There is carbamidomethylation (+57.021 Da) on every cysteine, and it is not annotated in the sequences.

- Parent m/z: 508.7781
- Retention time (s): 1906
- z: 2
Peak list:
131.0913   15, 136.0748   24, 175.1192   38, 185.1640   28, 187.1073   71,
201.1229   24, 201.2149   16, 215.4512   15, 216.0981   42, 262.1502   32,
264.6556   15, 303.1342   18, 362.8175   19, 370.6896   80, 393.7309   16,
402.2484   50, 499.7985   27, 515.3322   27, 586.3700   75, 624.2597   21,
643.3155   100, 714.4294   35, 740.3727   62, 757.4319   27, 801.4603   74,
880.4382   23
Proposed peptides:
* TNSQALGLGR - firm, 99%
Modifications: none
Theoretical neutral mass: 1015.5411 Da
Error: +0.6 ppm
Bond coverage: 6 of 9
Source protein: Tissue-type plasminogen activator (Plat, P11214)
Protein positions: 252-261
Taxon: Mus musculus
Observed mass: 1015.542 Da
Stretches of unproven order: T1-N2, G7-G9
Assigned peaks: {"y6": 586.3700, "y8": 801.4603, "y4": 402.2484, "b2": 216.0981, "y1": 175.1192, "y7": 714.4294, "y5": 515.3322, "b3": 303.1342}

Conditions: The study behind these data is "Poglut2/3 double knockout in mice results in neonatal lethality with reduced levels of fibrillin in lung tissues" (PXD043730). The biological material was derived from Mus musculus. Proteolytic enzyme: trypsin. Fragmentation: HCD; instrument: Q Exactive.